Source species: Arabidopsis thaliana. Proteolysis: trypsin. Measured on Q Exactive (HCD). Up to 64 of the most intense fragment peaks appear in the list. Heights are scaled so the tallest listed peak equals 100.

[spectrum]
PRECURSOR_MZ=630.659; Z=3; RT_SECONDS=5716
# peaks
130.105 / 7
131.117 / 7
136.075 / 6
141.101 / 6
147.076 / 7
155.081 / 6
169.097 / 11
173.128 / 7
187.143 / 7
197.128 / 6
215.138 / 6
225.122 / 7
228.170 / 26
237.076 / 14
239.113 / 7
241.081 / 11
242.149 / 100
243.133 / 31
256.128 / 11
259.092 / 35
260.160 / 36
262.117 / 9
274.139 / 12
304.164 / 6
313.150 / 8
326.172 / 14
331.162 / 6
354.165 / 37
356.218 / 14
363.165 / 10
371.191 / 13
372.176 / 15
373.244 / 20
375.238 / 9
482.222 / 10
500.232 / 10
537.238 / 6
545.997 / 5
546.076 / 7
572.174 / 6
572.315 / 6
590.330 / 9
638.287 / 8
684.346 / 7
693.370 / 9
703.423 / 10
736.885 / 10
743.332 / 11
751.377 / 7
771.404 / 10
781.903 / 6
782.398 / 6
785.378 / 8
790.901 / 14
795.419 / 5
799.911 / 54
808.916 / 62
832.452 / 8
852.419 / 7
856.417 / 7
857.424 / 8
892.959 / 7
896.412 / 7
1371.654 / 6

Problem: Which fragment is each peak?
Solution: y3 +PAS = 274.139, y4 +G = 331.162, y8 = 743.332, y8++ = 372.176, y9 +L = 856.417, b2 +VK = 228.170, b3 +F = 375.238, b5 +NT = 590.330, b6 +L = 703.423, b7 +E = 832.452, b12++ = 693.370, b13++ +S = 736.885, b15++ +SG = 808.916, b17++ +PA = 892.959, y3-H2O = 256.128, y4-H2O = 313.150, y8-H2O++ = 363.165, b5-H2O = 572.315, b14-H2O++ = 771.404, b15-H2O++ = 799.911

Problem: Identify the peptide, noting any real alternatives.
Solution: VKFNTLETTLTHSSGPAS
Confidence: confident

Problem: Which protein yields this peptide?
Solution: 12S seed storage protein CRA1 (CRA1, P15455), residues 446 to 463; it is shared, with other genes numbering 5.

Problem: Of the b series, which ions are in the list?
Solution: b2, b3, b5, b6, b7, b12, b13, b15 and b17.

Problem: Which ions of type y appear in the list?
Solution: y3, y4, y8 and y9.

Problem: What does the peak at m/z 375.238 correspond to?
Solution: The peak at m/z 375.238 is b3: the first 3 residues (VKF), charge 1+.